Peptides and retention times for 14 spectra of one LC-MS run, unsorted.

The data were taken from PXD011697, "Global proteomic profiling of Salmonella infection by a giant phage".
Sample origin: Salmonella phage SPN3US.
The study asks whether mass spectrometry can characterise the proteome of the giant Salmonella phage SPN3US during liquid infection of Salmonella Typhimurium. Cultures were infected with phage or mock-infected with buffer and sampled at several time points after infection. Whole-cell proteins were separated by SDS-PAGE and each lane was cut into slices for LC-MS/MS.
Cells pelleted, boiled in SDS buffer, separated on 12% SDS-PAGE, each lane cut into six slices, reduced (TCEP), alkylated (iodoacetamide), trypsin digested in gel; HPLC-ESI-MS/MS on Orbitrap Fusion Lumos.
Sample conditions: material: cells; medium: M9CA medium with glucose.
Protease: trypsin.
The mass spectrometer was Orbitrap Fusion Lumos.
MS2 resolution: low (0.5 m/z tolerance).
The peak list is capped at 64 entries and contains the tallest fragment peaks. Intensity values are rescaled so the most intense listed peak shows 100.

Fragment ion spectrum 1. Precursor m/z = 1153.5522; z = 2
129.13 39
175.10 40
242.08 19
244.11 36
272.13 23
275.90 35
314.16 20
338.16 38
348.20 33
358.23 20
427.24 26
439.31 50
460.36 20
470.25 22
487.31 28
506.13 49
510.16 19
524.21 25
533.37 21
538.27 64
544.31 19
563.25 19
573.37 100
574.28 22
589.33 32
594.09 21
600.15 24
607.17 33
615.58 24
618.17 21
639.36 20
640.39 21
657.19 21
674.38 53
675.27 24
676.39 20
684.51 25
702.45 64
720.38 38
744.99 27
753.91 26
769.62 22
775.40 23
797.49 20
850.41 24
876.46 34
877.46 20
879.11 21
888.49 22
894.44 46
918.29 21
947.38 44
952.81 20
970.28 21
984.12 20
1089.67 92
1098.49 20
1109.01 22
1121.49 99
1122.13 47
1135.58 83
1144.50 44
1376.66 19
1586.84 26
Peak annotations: y1 +R at 175.10, y5 at 573.37, y6 +T at 674.38, y7 +T at 775.40, y8 +T at 876.46, y9 +A at 947.38, y13 at 1376.66, y15 +PL at 1586.84, y16^2 +L at 850.41, b4 at 506.13, b5 +T at 607.17, b6 +L at 720.38, precursor-H2O^2 at 1144.50, y5+i at 574.28, y6+i at 675.27, y8+i at 877.46
ID: M[Oxidation]QDDTLPLNNSNATTTPLSTR
How sure: secure
Close rivals: -
Recorded at 61.1 min

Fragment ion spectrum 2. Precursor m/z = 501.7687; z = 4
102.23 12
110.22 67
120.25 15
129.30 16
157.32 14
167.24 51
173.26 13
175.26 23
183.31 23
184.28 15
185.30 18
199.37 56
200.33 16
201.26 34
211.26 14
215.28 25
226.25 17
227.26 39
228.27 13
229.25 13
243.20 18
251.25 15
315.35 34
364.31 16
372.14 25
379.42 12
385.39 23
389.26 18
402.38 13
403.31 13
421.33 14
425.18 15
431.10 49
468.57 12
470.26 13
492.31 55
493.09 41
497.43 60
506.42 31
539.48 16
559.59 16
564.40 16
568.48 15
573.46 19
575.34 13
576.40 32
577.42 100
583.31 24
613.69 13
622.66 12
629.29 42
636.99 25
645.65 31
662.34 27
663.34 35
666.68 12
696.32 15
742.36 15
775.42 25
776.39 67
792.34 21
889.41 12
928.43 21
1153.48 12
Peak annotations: y1 +R at 175.26, y4 +SMV at 492.31, y5 +H at 629.29, y5^2 at 315.35, y6 +I at 742.36, y7^2 +V at 421.33, y8 +S at 928.43, y10 +PQ at 1153.48, y10^2 at 577.42, y10^3 at 385.39, y11^2 +H at 645.65, y11^3 at 431.10, y13^3 +LI at 506.42, b3 +QME at 389.26, b2-NH3 at 243.20, b4-H2O at 470.26, b5-H2O at 583.31, b6-H2O at 696.32, b3-NH3 or y6^2 at 372.14, b10-H2O^2 or a5 at 573.46, precursor-H2O^4 at 497.43, immonium H at 110.22
ID: QMEVLIHPQSVIHSMVR
How sure: secure
Close rivals: -
Recorded at 67.4 min

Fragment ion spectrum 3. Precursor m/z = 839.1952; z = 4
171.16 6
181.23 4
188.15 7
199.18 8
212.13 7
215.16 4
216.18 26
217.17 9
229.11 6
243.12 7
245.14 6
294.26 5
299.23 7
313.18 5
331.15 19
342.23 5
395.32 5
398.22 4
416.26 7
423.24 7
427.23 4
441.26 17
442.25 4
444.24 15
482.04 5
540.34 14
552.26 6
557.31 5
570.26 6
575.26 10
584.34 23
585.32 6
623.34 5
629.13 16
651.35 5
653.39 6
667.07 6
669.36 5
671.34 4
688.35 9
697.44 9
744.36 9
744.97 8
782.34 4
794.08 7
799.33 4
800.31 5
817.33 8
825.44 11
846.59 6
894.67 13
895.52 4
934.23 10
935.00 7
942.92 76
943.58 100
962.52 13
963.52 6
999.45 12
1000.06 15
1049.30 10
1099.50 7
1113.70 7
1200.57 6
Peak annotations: y4 at 416.26, y6 +PA at 584.34, y7 +L at 697.44, y8 +Q at 825.44, y9 +H at 962.52, y11 +TH at 1200.57, y14^2 +SSI at 744.36, y15^2 +V at 794.08, y17^2 +NS at 894.67, y18^2 +P at 942.92, y19^2 +I at 999.45, y20^2 +V at 1049.30, y21^2 +E at 1113.70, b2 +NT at 216.18, b3 +D at 331.15, b4 +I at 444.24, b5 +M at 575.26, b6 +I at 688.35, b7 +E at 817.33, y2-NH3 at 215.16, y4-H2O at 398.22, b3-H2O at 313.18, b4-NH3 at 427.23, b5-H2O at 557.31, b6-NH3 at 671.34, b7-H2O at 799.33, b7-NH3 at 800.31, a2 at 188.15, b17^2 or y18-H2O^2 at 934.23, y6+i at 585.32, y9+i at 963.52
ID: NTDIMIEPTLEVIPNSVSSITHHQLPAALGR
How sure: secure
Close rivals: -
Recorded at 99.1 min

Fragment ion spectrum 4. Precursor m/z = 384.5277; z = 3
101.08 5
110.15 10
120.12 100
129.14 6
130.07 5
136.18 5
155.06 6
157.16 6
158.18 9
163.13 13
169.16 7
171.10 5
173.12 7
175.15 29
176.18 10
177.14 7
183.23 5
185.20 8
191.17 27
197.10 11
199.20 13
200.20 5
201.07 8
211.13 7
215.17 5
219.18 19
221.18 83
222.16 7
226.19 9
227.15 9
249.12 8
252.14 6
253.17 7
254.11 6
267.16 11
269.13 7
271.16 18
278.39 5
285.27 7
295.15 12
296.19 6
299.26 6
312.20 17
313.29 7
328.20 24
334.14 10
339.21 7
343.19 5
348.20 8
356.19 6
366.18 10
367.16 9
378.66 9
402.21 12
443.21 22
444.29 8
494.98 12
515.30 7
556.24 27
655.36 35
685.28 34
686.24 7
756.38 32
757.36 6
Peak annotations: y1 +R at 175.15, y2 +H at 312.20, y3 +M at 443.21, y4 +L at 556.24, y5 +E at 685.28, y5^2 at 343.19, y6 +A at 756.38, b2 +TF at 249.12, y2-NH3 at 295.15, y5-H2O^2 at 334.14, a2 at 221.18, immonium H at 110.15, immonium F at 120.12, y3+i at 444.29, y5+i at 686.24, y6+i at 757.36
ID: TFFAELMHR
How sure: secure
Close rivals: -
Recorded at 70.1 min

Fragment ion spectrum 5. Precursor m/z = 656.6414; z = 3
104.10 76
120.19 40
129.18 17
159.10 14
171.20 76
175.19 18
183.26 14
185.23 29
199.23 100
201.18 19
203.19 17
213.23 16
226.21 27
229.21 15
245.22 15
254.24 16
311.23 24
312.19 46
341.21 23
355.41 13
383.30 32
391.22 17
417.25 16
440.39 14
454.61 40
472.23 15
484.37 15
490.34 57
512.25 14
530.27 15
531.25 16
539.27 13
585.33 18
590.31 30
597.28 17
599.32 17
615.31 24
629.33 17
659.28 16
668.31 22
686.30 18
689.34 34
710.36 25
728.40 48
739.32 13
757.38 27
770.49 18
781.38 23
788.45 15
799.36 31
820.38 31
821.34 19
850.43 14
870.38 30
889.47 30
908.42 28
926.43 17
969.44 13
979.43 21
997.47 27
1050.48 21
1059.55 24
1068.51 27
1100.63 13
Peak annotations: y3^2 +EEK at 203.19, y5 +NA at 590.31, y6 +V at 689.34, y7 +M at 820.38, b4 at 383.30, b5 +E at 512.25, b6 +F at 659.28, y1-H2O at 129.18, b7-H2O at 788.45, immonium M at 104.10, immonium F at 120.19, y7+i at 821.34
ID: APVDEFFENVMVNAEEK
How sure: secure
Close rivals: -
Recorded at 93.9 min

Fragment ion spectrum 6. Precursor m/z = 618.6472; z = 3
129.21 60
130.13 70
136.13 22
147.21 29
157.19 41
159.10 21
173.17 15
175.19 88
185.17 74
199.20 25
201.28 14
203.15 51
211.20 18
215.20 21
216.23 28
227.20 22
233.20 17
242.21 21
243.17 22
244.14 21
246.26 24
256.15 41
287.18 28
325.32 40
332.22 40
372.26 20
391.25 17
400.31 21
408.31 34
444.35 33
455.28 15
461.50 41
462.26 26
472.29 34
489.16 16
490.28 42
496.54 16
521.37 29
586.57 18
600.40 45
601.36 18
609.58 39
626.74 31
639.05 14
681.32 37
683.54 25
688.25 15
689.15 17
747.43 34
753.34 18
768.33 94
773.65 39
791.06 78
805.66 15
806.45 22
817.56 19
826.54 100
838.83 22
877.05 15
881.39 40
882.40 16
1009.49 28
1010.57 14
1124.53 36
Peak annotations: y1 +K at 147.21, y4 +GGA at 332.22, y7 +GYE at 681.32, y8 +S at 768.33, y9 +I at 881.39, y10 +Q at 1009.49, y11 +D at 1124.53, y12^2 +K at 626.74, y13^2 +I at 683.54, y15^2 +GA at 747.43, y16^2 +S at 791.06, y17^2 +A at 826.54, y18^2 +T at 877.05, b2 +TT at 203.15, b6 at 489.16, y17-H2O^2 at 817.56, b3-H2O at 256.15, a2 at 175.19, b15-NH3^2 or b15-H2O^2 at 753.34, immonium Y at 136.13, y9+i at 882.40, y10+i at 1010.57
ID: TTASGAIKDQISGYEGGAK
How sure: secure
Close rivals: -
Recorded at 53.0 min

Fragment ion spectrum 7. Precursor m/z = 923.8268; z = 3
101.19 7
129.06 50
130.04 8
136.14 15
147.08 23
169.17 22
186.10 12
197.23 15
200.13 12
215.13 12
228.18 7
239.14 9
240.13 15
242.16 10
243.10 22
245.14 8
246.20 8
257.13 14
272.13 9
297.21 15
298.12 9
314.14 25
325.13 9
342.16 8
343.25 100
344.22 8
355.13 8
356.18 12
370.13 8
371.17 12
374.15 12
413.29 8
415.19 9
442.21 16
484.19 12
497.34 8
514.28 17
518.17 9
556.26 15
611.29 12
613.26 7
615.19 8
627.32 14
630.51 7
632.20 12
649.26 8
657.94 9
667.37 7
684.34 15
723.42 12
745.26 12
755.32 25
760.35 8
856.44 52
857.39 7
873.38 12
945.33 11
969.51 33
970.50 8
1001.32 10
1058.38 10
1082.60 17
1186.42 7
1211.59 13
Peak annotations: y1 +K at 147.08, y3 +PV at 343.25, y4 +V at 442.21, y5 +N at 556.26, y6 +Q at 684.34, y7 +A at 755.32, y8 +T at 856.44, y9 +L at 969.51, y10 +I at 1082.60, y11 +E at 1211.59, b2 +GQ at 186.10, b3 +K at 314.14, b6 +PAE at 611.29, b9 +GYN at 945.33, b10 +I at 1058.38, b11 +Q at 1186.42, b12^2 +Q at 657.94, b13^2 +M at 723.42, y1-H2O at 129.06, y2-H2O at 228.18, y3-H2O at 325.13, y6-NH3 at 667.37, b12-NH3^2 or b12-H2O^2 at 649.26, immonium Y at 136.14, y8+i at 857.39
ID: GQKPAEGYNIQQMLEILTAQNVPVK
How sure: secure
Close rivals: -
Recorded at 99.0 min

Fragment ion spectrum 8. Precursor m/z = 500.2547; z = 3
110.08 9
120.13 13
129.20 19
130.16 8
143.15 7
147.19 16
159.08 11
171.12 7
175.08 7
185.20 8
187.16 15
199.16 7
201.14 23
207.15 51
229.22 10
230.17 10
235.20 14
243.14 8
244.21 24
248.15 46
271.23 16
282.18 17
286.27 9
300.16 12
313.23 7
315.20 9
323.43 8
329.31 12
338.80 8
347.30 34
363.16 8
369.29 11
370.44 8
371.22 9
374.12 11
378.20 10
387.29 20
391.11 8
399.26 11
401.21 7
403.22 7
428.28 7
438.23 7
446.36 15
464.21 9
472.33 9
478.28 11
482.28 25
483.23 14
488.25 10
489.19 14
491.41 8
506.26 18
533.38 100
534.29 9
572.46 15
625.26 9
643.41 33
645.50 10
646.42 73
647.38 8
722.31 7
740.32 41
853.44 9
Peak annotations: y1 +K at 147.19, y2 +T at 248.15, y3 +V at 347.30, y4 +V at 446.36, y5 +S at 533.38, y6 +I at 646.42, b2 +SF at 235.20, b3 +Q at 363.16, b4 +D at 478.28, b5 +M[Oxidation] at 625.26, b5^2 at 313.23, b6 +D at 740.32, b7 +L at 853.44, y1-H2O at 129.20, y2-H2O at 230.17, y3-H2O at 329.31, y4-H2O at 428.28, b6-H2O at 722.31, a2 at 207.15, immonium F at 120.13, y5+i at 534.29, y6+i at 647.38
ID: SFQDM[Oxidation]DLISVVTK
How sure: secure
Close rivals: -
Recorded at 77.9 min

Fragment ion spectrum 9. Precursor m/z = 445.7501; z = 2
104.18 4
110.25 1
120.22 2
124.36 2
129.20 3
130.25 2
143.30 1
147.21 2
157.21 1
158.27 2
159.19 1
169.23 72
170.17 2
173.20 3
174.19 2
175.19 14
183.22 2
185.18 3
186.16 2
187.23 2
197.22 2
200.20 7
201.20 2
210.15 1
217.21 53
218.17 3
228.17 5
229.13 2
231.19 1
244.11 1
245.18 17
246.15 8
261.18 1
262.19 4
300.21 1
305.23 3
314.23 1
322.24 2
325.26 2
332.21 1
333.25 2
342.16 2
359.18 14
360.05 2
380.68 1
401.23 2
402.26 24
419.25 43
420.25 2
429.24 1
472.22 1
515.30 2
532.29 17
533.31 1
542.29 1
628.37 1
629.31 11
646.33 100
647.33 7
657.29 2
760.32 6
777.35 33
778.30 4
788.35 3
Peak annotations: y1 +R at 175.19, y2 +F at 322.24, y3 +P at 419.25, y4 +L at 532.29, y5 +N at 646.33, y6 +M at 777.35, b2 +LM at 245.18, b3 +N at 359.18, y2-NH3 at 305.23, y3-H2O at 401.23, y3-NH3 at 402.26, y4-NH3 at 515.30, y5-NH3 at 629.31, y6-NH3 at 760.32, a2 at 217.21, immonium M at 104.18, immonium F at 120.22, b3+i at 360.05, y3+i at 420.25, y4+i at 533.31, y5+i at 647.33, y6+i at 778.30
ID: LMNLPFR
How sure: secure
Close rivals: -
Recorded at 58.3 min

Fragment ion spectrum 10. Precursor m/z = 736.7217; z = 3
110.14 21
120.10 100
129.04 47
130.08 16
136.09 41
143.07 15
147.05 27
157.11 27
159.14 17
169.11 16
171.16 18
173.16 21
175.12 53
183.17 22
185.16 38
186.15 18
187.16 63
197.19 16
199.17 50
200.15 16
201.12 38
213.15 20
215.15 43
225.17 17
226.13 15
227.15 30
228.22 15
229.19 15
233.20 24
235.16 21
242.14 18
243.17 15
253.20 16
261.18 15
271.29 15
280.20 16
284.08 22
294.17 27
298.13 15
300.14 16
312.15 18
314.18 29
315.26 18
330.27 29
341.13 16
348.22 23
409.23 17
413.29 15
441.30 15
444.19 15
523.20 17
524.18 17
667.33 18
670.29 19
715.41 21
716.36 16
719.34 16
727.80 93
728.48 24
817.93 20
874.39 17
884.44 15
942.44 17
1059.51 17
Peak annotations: y1 +K at 147.05, y2 +F at 294.17, y3 +D at 409.23, y4 +N at 523.20, y5 +F at 670.29, y11^2 at 667.33, y14^2 +DAD at 817.93, y15^2 +I at 874.39, b2 +IS at 201.12, b3 +F at 348.22, y1-H2O at 129.04, b2-H2O at 183.17, b3-H2O at 330.27, a2 at 173.16, immonium H at 110.14, immonium F at 120.10
ID: ISFLIDADGKIEHVFNDFK
How sure: probable
Close rivals: -
Recorded at 105.9 min

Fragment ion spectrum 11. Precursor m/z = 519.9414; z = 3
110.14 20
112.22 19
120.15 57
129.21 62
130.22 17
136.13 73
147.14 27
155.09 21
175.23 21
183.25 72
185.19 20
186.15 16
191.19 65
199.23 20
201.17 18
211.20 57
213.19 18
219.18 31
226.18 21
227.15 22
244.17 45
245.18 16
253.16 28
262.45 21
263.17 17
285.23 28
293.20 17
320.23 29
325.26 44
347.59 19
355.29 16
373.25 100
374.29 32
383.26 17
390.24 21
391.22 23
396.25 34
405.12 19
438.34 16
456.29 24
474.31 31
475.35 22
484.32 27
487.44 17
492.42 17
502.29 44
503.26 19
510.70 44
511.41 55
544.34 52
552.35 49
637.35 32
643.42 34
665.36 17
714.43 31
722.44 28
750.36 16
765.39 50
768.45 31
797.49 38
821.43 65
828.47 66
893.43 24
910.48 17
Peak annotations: y1 +K at 147.14, y3 +PE at 373.25, y4 +T at 474.31, y5 +Y at 637.35, y7 +GA at 765.39, y7^2 at 383.26, y9 +GA at 893.43, b2 +FH at 285.23, b5 +GPI at 552.35, b6 +I at 665.36, b7 +G at 722.44, y1-H2O at 129.21, y4-H2O at 456.29, immonium H at 110.14, immonium F at 120.15, immonium Y at 136.13, y3+i at 374.29
ID: FHGPIIGAGAYTPEK
How sure: probable
Close rivals: -
Recorded at 55.7 min

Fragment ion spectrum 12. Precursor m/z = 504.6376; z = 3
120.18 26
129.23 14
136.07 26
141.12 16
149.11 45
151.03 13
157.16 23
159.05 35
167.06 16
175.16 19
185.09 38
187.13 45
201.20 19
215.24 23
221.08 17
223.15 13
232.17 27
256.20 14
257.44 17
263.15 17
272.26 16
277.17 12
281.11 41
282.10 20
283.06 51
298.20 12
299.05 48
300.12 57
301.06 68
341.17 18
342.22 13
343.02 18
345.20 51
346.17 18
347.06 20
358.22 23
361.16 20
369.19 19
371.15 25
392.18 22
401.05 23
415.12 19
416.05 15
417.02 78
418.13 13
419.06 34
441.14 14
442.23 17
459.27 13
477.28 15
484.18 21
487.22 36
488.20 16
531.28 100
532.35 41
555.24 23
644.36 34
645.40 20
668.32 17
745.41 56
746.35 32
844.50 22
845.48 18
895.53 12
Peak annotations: y1 +R at 175.16, y2 +G at 232.17, y3 +L at 345.20, y4 +W at 531.28, y5 +L at 644.36, y6 +T at 745.41, y7 +V at 844.50, b2 +AD at 187.13, b3 +L at 300.12, b4 +A at 371.15, b5 +L at 484.18, b6 +A at 555.24, b7 +L at 668.32, immonium W at 159.05, y4+i at 532.35, y6+i at 746.35
ID: ADLALALVTLWLGR
How sure: secure
Close rivals: -
Recorded at 129.2 min

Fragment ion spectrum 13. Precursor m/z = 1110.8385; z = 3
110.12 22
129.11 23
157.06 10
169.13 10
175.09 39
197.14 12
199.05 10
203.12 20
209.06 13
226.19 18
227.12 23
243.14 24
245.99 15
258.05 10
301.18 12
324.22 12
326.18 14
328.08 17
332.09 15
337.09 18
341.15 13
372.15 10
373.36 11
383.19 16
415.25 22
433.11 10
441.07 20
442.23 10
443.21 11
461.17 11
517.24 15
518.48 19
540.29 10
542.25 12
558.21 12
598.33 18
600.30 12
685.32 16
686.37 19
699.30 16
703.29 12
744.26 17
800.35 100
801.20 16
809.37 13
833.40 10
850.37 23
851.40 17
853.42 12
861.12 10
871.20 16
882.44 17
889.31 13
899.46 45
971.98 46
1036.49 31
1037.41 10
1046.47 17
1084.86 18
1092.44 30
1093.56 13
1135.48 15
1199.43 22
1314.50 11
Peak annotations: y1 +R at 175.09, y2 +A at 245.99, y3 +H at 383.19, y5 +SQ at 598.33, y6 +T at 699.30, y7 +T at 800.35, y8 +V at 899.46, y9 +H at 1036.49, y10 +Y at 1199.43, y10^2 at 600.30, y14^2 at 809.37, y17^2 +PVE at 971.98, y19^2 +PE at 1084.86, y20^2 +T at 1135.48, b2 +MA at 203.12, b3 +E at 332.09, b4 +E at 461.17, b6 +NK at 703.29, b7 +W at 889.31, y1-H2O at 157.06, y8-NH3 at 882.44, b4-H2O at 443.21, b5-NH3 at 558.21, b6-H2O at 685.32, a4 at 433.11, y11 or y23^2 at 1314.50, immonium H at 110.12, y7+i at 801.20, y9+i at 1037.41
ID: MAEENKWTATPEPVEDTSDYHVTTSQHAR
How sure: secure
Close rivals: -
Recorded at 52.9 min

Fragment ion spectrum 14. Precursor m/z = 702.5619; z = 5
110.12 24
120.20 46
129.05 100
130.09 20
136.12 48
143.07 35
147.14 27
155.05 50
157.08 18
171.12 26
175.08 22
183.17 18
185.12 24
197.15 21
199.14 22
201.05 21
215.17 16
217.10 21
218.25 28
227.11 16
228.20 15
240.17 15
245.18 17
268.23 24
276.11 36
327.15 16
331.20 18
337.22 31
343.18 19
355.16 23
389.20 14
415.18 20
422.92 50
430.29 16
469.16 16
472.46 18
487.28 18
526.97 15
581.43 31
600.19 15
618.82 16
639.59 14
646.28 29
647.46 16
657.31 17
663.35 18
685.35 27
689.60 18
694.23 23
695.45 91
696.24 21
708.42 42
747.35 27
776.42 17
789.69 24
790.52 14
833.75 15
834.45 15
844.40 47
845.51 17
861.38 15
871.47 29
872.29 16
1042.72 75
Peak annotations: y1 +K at 147.14, y2 +A at 218.25, y3 +L at 331.20, y4 +V at 430.29, y6 +SE at 646.28, y7 +T at 747.35, y8 +P at 844.40, y8^2 at 422.92, b2 +AA at 143.07, b12^2 at 708.42, b14^2 +YY at 871.47, b17^2 +LND at 1042.72, b17^3 at 695.45, y1-H2O at 129.05, immonium H at 110.12, immonium F at 120.20, immonium Y at 136.12, y6+i at 647.46, y8+i at 845.51
ID: AAFKPTYDRLDHYYLNDIPGLSNPTSEVLAK
How sure: secure
Close rivals: -
Recorded at 80.8 min